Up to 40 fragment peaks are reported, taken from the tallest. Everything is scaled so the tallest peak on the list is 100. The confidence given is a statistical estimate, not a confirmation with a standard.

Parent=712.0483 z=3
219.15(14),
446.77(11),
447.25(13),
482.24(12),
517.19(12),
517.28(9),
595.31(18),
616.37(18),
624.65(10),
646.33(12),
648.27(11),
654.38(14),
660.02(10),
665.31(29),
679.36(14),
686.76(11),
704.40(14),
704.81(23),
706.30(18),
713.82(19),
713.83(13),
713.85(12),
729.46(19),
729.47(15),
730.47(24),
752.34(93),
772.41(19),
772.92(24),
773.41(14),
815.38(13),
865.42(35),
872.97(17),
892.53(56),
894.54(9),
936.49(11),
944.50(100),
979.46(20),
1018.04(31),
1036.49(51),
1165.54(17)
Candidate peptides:
1) VFSGSLHQGDTIYLVNQKK | probable, 90%
Elemental formula: C96H152N26O29 | Error: +0.6 ppm | Matched intensity: 31% | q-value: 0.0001 | Neutral mass: 2133.123 Da
Peak assignments:
219.15(14) <a2>,
446.77(11) <y7^2>,
447.25(13) <unassigned>,
482.24(12) <unassigned>,
517.19(12) <unassigned>,
517.28(9) <unassigned>,
595.31(18) <unassigned>,
616.37(18) <unassigned>,
624.65(10) <unassigned>,
646.33(12) <unassigned>,
648.27(11) <unassigned>,
654.38(14) <unassigned>,
660.02(10) <unassigned>,
665.31(29) <unassigned>,
679.36(14) <unassigned>,
686.76(11) <unassigned>,
704.40(14) <unassigned>,
704.81(23) <unassigned>,
706.30(18) <unassigned>,
713.82(19) <unassigned>,
713.83(13) <unassigned>,
713.85(12) <unassigned>,
729.46(19) <y6>,
729.47(15) <unassigned>,
730.47(24) <unassigned>,
752.34(93) <unassigned>,
772.41(19) <y13^2>,
772.92(24) <y13^2 iso1>,
773.41(14) <unassigned>,
815.38(13) <unassigned>,
865.42(35) <unassigned>,
872.97(17) <unassigned>,
892.53(56) <y7>,
894.54(9) <unassigned>,
936.49(11) <unassigned>,
944.50(100) <y17^2>,
979.46(20) <unassigned>,
1018.04(31) <y18^2>,
1036.49(51) <unassigned>,
1165.54(17) <unassigned>

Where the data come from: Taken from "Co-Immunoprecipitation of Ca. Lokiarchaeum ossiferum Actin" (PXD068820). The biological material was derived from Candidatus Lokiarchaeum ossiferum. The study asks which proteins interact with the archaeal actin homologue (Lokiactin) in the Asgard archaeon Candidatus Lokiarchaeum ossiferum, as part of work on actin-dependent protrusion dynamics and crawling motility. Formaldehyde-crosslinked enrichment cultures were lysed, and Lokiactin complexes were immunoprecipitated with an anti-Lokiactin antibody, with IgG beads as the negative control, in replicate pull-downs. The sample: material: formaldehyde-crosslinked cell lysate; treatment: anti-Lokiactin antibody pull-down; extract: immunoprecipitation, on-bead digest. Proteins were digested with trypsin. The instrument in this experiment was timsTOF HT.